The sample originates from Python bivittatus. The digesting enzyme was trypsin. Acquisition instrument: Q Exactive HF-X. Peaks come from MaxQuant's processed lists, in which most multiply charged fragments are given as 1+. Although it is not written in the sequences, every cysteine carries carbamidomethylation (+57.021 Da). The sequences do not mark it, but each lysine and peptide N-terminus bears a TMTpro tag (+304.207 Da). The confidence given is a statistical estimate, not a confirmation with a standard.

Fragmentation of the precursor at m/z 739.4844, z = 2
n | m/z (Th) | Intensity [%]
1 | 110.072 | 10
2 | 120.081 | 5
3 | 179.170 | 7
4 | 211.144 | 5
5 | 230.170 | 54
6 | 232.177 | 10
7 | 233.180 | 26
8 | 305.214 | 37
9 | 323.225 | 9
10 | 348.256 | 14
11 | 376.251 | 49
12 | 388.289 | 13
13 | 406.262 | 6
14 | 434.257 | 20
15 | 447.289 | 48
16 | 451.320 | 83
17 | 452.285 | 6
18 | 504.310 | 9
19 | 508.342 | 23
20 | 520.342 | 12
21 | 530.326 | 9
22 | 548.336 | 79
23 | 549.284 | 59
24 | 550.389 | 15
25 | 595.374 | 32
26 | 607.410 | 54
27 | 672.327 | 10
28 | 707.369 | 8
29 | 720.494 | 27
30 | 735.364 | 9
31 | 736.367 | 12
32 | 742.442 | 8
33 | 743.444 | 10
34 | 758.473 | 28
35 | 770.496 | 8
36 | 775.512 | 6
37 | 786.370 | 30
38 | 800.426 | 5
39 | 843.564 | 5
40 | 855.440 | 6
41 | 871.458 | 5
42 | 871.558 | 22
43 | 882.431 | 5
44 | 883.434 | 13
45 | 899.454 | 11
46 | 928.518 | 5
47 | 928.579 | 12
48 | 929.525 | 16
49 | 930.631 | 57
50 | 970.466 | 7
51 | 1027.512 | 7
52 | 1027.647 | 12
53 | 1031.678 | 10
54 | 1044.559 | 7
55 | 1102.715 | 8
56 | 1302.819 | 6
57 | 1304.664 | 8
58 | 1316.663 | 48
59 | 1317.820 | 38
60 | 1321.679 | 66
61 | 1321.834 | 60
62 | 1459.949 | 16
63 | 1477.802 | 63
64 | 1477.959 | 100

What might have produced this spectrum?
AATPLLGVK (99%)

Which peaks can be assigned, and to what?
whole tag (305.214), a1 (348.256), b1 (376.251), b2 (447.289), y1 (451.320), a3 (520.342), b3-H2O (530.326), b3 (548.336), y2 (550.389), y3 (607.410), y4 (720.494), b5 (758.473), a6 (843.564), b6 (871.558), b7 (928.579), y6 (930.631), b8 (1027.647), y7 (1031.678), y8 (1102.715), prec (1477.959)

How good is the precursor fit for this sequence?
By calculation the m/z is 739.4835, which means an error of +1.2 ppm.

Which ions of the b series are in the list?
b1, b2, b3, b5, b6, b7 and b8.

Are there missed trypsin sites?
Count: 0.